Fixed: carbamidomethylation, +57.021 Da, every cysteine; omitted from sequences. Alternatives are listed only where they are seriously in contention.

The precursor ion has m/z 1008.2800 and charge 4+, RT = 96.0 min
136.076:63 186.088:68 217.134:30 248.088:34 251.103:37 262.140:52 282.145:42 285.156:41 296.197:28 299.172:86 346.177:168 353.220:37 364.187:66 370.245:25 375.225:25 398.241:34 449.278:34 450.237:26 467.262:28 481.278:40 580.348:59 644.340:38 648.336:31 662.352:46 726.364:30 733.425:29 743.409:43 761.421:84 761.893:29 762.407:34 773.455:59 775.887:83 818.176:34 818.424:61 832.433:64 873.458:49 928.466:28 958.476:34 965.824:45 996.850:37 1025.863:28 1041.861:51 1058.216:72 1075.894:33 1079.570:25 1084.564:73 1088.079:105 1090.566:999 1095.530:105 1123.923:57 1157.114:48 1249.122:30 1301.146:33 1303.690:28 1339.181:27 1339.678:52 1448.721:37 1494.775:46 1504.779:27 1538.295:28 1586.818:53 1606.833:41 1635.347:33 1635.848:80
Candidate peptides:
* YSIIGQVPPSPTLFSMHPTTGVITTTSSQLDRELIDK, 0.90
Mods: none
Calculated mass: 4029.0769 Da
Precursor error: +3.5 ppm
Backbone bonds with an ion: 14 of 36
Protein: Desmocollin-2 (DSC2, Q02487)
Protein's organism: Homo sapiens
Observed mass: 4029.091 Da
Residues the ladder does not order: Y1-S2, I4-Q6, P11-L13, F14-H17, P18-I23, S27-D31, R32-L34, D36-K37
Assigned peaks: 262.140 y2 +DK; 375.225 y3 +I; 773.455 y6 +REL; 1303.690 y11; 1606.833 y14 +TTT; 1088.079 y20++; 1339.181 y24++; 1494.775 y27++ +PTL; 996.850 y27+++; 1538.295 y28++ +S; 1025.863 y28+++; 1586.818 y29++ +P; 1058.216 y29+++; 1635.347 y30++ +P; 1090.566 y30+++; 251.103 b2 +YS; 364.187 b3 +I; 662.352 b6 +IGQ; 761.421 b7 +V; 1079.570 y20-NH3++; 346.177 b3-H2O; 644.340 b6-H2O; 743.409 b7-H2O; 733.425 a7; 186.088 internal-GQ; 282.145 internal-PPS; 285.156 internal-GQV; 299.172 internal-IGQ; 398.241 internal-IGQV; 136.076 imm Y; 1339.678 y24++ 13C; 1635.848 y30++ 13C

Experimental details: The specimen is from Homo sapiens. Recorded for this sample: material: saliva; clinical group: healthy. Cleavage enzyme: trypsin. The data were collected using HCD fragmentation.